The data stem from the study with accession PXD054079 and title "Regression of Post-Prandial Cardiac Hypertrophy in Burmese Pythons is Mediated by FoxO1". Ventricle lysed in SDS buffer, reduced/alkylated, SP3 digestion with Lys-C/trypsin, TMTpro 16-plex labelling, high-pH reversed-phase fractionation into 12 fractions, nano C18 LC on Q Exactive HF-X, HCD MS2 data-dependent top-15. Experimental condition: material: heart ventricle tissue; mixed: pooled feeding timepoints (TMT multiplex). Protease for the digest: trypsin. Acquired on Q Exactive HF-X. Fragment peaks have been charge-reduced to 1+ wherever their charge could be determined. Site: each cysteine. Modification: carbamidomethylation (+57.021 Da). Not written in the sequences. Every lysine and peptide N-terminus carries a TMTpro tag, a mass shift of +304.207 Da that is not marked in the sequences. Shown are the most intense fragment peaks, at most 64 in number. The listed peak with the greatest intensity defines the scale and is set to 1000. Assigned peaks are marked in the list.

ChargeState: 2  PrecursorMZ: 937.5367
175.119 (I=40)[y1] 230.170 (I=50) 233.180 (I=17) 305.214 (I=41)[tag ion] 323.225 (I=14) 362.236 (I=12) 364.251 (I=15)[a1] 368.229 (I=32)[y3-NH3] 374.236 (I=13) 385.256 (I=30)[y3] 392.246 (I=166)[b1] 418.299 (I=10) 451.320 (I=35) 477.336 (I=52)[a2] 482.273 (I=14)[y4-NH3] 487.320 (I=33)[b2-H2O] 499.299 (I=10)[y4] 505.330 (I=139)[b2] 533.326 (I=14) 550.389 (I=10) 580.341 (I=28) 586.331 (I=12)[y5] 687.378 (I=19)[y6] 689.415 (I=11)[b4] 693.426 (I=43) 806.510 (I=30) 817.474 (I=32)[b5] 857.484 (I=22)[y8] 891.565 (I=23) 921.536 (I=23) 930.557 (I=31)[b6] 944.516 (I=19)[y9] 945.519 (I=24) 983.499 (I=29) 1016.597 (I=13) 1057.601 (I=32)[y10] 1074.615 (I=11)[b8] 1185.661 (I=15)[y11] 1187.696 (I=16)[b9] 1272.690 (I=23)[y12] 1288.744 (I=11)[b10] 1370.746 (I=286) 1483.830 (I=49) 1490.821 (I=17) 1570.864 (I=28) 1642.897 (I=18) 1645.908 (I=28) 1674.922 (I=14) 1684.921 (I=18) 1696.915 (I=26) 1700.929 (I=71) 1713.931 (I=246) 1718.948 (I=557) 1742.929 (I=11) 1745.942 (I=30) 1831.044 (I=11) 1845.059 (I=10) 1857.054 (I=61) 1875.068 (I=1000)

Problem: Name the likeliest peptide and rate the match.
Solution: SLPSQLSGLTSNPLR, 0.99

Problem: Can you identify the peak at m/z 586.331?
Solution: m/z 586.331: y5, the last 5 residues (SNPLR), charge 1+.

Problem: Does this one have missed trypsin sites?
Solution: No.

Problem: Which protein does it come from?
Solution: PGC-1 and ERR-induced regulator in muscle protein 1 (PERM1, A0A9F2R8S9), residues 113 to 127.